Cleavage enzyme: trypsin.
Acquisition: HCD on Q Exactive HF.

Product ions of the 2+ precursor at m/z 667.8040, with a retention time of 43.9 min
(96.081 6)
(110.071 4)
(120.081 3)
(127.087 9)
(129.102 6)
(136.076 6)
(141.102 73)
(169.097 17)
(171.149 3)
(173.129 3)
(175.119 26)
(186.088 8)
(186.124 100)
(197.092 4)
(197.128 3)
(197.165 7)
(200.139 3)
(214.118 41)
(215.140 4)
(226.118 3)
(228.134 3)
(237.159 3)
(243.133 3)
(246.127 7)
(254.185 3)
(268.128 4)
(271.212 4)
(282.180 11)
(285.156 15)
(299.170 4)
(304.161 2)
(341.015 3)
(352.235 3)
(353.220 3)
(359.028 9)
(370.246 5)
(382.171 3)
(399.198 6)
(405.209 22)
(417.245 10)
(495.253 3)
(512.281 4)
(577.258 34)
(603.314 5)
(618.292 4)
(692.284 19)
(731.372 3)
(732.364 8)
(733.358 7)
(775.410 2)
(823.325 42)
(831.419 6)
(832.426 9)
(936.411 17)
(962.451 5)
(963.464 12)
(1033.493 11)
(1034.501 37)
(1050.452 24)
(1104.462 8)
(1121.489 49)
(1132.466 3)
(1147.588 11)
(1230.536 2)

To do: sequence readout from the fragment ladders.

Precursor at m/z 667.8040 and 2+, hence neutral mass 1333.593 Da.

The y ions, taken from the C-terminus, build up from water plus a proton (19.018):
y1 175.119: +156.101 = R
y2 304.161: +129.042 = E
y3 405.209: +101.048 = T
y5 577.258: +172.049 = a gap that may be D + G (this step gives no order)
y6 692.284: +115.026 = D
y7 823.325: +131.041 = M
y8 936.411: +113.086 = L/I
y9 1050.452: +114.041 = N
y10 1121.489: +71.037 = A
Beyond the last y ion, up to the whole peptide (MH+): 213.11 = a gap that may be G + R, or N + V (this step gives no order)

b-ion ladder, read starting at the N-terminus, from a single proton (1.007):
b2 214.118: +213.111 = a gap that may be G + R, or N + V (this step gives no order)
b3 285.156: +71.038 = A
b4 399.198: +114.042 = N
b5 512.281: +113.083 = L/I

That gives <gap 213.111>ANLMD<gap 172.049>TER; these steps do not settle the rest. Mass does not tell L from I, so L stands for either.

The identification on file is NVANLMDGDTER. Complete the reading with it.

The gap of 213.111 is NV, calculated 213.111.
The gap of 172.049 is GD, calculated 172.048.
The peptide's calculated mass is 1333.593 Da.

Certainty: very high
Labelled peaks: 175.119 -> y1 +R, 304.161 -> y2 +E, 405.209 -> y3 +T, 577.258 -> y5 +GD, 692.284 -> y6 +D, 823.325 -> y7 +M, 936.411 -> y8 +L, 1050.452 -> y9 +N, 1121.489 -> y10 +A, 214.118 -> b2 +NV, 285.156 -> b3 +A, 399.198 -> b4 +N, 512.281 -> b5 +L, 1104.462 -> y10-NH3, 197.092 -> b2-NH3, 268.128 -> b3-NH3, 382.171 -> b4-NH3, 495.253 -> b5-NH3, 186.124 -> a2, 186.088 -> AN internal, 200.139 -> NL-CO internal, 228.134 -> NL internal, 299.170 -> ANL internal